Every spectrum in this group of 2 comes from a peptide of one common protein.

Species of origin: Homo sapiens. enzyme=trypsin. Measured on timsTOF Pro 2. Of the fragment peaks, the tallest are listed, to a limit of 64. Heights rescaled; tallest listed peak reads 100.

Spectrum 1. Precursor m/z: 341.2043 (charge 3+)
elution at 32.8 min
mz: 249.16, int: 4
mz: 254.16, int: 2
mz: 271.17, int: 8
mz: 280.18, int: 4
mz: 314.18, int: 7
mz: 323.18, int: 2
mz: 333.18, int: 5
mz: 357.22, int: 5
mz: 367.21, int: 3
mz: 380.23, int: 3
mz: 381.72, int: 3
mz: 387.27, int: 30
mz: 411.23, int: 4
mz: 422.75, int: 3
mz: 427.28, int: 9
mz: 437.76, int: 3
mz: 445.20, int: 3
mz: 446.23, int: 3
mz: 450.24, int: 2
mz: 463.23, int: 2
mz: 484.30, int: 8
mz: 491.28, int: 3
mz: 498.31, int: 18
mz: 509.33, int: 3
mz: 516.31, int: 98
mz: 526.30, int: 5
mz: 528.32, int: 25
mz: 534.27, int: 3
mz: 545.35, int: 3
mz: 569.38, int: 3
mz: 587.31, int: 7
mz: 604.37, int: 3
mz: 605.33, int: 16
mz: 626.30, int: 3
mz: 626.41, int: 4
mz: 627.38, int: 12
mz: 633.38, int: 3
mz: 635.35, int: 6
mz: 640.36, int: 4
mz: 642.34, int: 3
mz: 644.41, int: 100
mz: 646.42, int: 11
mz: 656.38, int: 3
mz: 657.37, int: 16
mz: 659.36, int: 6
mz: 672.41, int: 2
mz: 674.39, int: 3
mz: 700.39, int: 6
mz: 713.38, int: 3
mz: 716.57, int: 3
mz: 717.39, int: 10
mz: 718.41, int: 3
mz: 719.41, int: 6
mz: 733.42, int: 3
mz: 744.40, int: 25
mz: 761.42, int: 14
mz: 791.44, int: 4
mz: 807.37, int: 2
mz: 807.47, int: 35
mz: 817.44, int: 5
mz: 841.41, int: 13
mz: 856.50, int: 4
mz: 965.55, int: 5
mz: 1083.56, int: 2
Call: TIYKEVIR (95%)
Ion assignments: y3 387.27; y4-H2O 498.31; y4 516.31; y5-H2O 626.41; y5-NH3 627.38; b5 635.35; y5 644.41; b6-NH3 717.39; y6 807.47

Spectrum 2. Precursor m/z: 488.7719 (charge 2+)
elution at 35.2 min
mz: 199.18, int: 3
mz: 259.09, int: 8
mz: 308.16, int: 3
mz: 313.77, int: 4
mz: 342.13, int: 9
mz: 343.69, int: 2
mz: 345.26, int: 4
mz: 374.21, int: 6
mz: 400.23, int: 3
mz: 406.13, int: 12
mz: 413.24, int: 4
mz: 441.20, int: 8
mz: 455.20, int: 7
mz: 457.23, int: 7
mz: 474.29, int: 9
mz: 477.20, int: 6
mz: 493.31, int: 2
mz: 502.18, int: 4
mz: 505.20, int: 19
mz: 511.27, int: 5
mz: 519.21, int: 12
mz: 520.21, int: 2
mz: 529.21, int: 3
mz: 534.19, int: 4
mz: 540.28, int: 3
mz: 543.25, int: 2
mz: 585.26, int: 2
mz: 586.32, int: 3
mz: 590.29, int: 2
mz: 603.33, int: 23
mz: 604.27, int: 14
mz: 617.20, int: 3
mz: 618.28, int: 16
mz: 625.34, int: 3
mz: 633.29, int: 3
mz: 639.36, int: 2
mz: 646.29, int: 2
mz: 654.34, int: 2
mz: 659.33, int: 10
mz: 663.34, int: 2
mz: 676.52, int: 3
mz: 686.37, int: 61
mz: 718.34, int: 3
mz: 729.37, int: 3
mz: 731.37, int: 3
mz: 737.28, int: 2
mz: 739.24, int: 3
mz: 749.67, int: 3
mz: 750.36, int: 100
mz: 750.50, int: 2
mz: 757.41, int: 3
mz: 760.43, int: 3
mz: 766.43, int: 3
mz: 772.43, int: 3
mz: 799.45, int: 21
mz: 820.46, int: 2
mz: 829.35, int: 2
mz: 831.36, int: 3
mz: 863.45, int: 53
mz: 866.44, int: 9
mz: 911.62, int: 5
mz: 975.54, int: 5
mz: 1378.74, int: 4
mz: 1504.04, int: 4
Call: IIM[Oxidation]EEVVK (99%)
Ion assignments: a2 199.18; b3 374.21; int(M[Oxidation]EE) 406.13; y4 474.29; int(IM[Oxidation]EE) 519.21; y5 603.33; y6-CH4SO 686.37; b6 731.37; y6 750.36; b7-CH4SO 766.43; y7-CH4SO 799.45; y7 863.45

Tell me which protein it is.
Envoplakin (EVPL, Q92817).